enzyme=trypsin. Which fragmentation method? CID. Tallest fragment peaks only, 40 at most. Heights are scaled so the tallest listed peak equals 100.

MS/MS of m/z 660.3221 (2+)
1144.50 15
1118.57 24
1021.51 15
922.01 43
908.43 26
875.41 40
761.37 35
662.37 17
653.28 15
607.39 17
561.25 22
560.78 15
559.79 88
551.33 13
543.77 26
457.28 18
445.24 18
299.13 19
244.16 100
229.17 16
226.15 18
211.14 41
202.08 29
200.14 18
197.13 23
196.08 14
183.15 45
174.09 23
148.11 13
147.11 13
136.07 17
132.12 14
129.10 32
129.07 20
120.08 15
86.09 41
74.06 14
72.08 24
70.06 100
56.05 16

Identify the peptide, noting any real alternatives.
NSPLFSLSDDPK
How sure: 0.99
Could also be: n/a

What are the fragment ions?
70.06 = imm. P | 86.09 = imm. L/I | 120.08 = imm. F | 129.10 = y1-H2O | 147.11 = y1 | 174.09 = a2 | 202.08 = b2 | 211.14 = int. PL | 226.15 = y2-H2O | 244.16 = y2 | 299.13 = b3 | 445.24 = int. SPLF | 559.79 = y10 2+ | 561.25 = y5 | 761.37 = y7 | 908.43 = y8 | 1021.51 = y9 | 1118.57 = y10

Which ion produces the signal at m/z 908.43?
The peak at m/z 908.43 is the ion y8, which here means the last 8 residues (FSLSDDPK), charge 1+.

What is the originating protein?
Oviduct-specific glycoprotein (OVGP1, Q28990), residues 226 to 237; it is shared, with other genes numbering 4.

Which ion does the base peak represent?
Ion: imm. P. m/z: 70.06. Corresponds to the immonium ion of proline.

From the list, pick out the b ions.
b2 and b3.